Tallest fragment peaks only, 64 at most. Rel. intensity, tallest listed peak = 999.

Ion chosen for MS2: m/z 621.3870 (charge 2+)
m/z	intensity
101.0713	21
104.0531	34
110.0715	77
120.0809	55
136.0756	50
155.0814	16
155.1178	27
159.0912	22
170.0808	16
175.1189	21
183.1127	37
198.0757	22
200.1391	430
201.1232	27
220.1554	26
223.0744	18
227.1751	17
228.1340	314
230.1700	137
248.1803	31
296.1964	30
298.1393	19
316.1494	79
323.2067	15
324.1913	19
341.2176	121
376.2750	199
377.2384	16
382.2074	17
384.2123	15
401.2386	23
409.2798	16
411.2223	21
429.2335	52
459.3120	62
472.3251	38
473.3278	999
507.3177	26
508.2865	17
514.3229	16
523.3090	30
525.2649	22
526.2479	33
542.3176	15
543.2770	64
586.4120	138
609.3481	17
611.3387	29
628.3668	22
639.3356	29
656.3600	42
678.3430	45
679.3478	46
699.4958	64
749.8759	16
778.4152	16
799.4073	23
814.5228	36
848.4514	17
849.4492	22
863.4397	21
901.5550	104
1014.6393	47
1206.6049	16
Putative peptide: NILSDLLPK[+229.1629] (confidence 0.99)
Modifications: a TMT 6/10/11-plex tag on K9 | Chemical formula: C54[13C]4H101N12[15N]O16 | Precursor error: +0.1 ppm | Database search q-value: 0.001 | From protein: Triosephosphate isomerase (tpiA, A0ABX6NBZ8) | Residues: 194-202 | Precursor neutral mass: 1240.759 Da | Order not shown by the fragments: N1-I2
Fragment annotation:
y2	473.3278
a2	200.1391
b2	228.1340
y1	376.2750
y3	586.4120
tag ion	230.1700
b3	341.2176
y6	901.5550
LSD internal	316.1494
y4	699.4958
b5	543.2770
ILSD internal	429.2335
y7	1014.6393
b6	656.3600
LS-H2O internal	183.1127
y5	814.5228
b5-NH3	526.2479
b6-NH3	639.3356
LS internal	201.1232
b5-H2O	525.2649
a6	628.3668
b4-NH3	411.2223
LSD-H2O internal	298.1393
b3-NH3	324.1913
IL internal	227.1751
b3-H2O	323.2067

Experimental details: Species: Oceanidesulfovibrio marinus. The sample: run type: fraction series; strain: CS1; material: cells. Protease for the digest: trypsin. Run on Q Exactive Plus, fragmented with HCD.